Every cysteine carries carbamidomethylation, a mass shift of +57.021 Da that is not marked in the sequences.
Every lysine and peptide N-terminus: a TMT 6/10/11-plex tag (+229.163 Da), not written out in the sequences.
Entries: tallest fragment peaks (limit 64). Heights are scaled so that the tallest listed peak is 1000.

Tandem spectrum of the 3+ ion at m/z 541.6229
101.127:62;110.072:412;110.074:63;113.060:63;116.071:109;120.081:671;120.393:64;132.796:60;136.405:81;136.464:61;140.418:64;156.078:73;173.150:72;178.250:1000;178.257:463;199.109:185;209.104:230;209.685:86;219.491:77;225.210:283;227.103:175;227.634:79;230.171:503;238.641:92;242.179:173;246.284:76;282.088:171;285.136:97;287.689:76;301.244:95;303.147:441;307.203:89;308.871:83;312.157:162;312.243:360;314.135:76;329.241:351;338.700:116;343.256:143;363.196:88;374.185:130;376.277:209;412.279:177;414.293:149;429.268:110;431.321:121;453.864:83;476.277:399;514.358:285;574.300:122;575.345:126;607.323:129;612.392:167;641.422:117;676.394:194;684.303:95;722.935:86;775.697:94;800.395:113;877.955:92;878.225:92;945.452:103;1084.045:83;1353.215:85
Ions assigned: 303.15 is y2 +HF, 374.19 is y3 +A, 574.30 is y5 +SI, 800.40 is y7 +PE, 329.24 is b1 +V, 476.28 is b2 +M[Oxidation], 575.35 is b3 +V, 676.39 is b4 +T, 285.14 is y2-H2O, 412.28 is b2-CH4SO, 612.39 is b4-CH4SO, 301.24 is a1, 314.14 is internal PES, 110.07 is imm. H, 120.08 is imm. F, 230.17 is intact tag
Possible identities:
#1 VM[Oxidation]VTFPESIAHF [0.99]
Modified residues: oxidation on M2
Share of listed intensity explained: 37%
Cleavages seen: 8 of 11
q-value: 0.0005
Organism: Desulfitobacterium hafniense
Peptide ends: one end was not made by the enzyme
Order taken from the database: P6-E7, S8-I9, H11-F12

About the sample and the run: Taxonomy: Desulfitobacterium hafniense DCB-2. Recorded for this sample: strain: DCB-2; material: cells; extract: OFF-Gel peptide fraction; fraction: 05. The proteins underwent trypsin digestion. The instrument was Orbitrap Fusion Lumos, and the fragmentation method was HCD.